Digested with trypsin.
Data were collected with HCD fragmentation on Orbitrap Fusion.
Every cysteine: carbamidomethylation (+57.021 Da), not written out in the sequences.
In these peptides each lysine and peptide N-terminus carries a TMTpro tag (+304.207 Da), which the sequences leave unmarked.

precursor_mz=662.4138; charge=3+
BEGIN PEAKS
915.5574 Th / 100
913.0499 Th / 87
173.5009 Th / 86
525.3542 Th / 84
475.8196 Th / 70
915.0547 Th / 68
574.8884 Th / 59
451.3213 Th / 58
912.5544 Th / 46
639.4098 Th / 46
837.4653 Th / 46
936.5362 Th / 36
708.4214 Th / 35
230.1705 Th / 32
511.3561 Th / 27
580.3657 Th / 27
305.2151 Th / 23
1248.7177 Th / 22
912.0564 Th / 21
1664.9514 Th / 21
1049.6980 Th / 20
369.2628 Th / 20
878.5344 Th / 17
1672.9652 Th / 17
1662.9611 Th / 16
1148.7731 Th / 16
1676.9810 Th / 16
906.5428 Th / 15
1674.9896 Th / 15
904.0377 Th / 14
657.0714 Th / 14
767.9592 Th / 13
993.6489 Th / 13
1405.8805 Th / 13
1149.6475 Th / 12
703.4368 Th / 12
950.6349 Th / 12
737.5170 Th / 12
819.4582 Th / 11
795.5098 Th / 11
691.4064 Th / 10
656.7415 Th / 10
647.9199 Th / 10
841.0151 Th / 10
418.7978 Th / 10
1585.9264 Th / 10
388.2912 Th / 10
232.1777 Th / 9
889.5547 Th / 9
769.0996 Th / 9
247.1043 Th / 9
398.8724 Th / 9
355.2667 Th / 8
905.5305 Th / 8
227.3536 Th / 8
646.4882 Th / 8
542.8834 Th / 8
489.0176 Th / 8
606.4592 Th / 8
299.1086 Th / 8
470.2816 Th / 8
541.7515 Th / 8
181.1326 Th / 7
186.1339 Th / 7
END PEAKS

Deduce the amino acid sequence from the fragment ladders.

The neutral mass is 1984.220 Da for the 3+ precursor at m/z 662.4138.

The y series goes from the C-terminus, and its starting value is water plus a proton (19.018):
y1 451.3213: +432.3035 = K(+304.21)
y2 580.3657: +129.0444 = E
y3 708.4214: +128.0557 = Q
y4 837.4653: +129.0439 = E
y5 936.5362: +99.0709 = V
y7 1149.6475: +213.1113 = a gap consistent with G + R, or N + V
y8 1248.7177: +99.0702 = V
Going from the last y ion to the whole peptide (MH+): 736.51 = K(+304.21) with the terminal +304.21

b series, read from the N-terminus, beginning at a proton (1.007):
b1 737.5170: +736.5097 = K(+304.21) with the terminal +304.21
b3 950.6349: +213.1179 = a gap consistent with G + R, or N + V
b4 1049.6980: +99.0631 = V
b5 1148.7731: +99.0751 = V
b7 1405.8805: +257.1074 = a gap consistent with A + W, or E + Q
Step from the final b ion to the whole peptide (MH+ - H2O): 561.34 = a gap consistent with E + K(+304.21)

Between the cleavages of b 950.6349 and y 1149.6475, by the precursor mass: 114.05 = N

The spectrum is assigned to KVNVVEQEK, calculated mass 1984.214 Da.

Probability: 99%
Interpreted peaks: 305.2151 (tag ion) | 369.2628 (b1++) | 418.7978 (b2++) | 451.3213 (y1+) | 475.8196 (b3++) | 525.3542 (b4++) | 574.8884 (b5++) | 580.3657 (y2+) | 639.4098 (b6++) | 656.7415 (parent-NH3+++) | 657.0714 (parent-NH3+++ 13C) | 703.4368 (b7++) | 708.4214 (y3+) | 737.5170 (b1+) | 767.9592 (b8++) | 819.4582 (y4-H2O+) | 837.4653 (y4+) | 936.5362 (y5+) | 950.6349 (b3+) | 1049.6980 (b4+) | 1148.7731 (b5+) | 1149.6475 (y7+) | 1248.7177 (y8+) | 1405.8805 (b7+)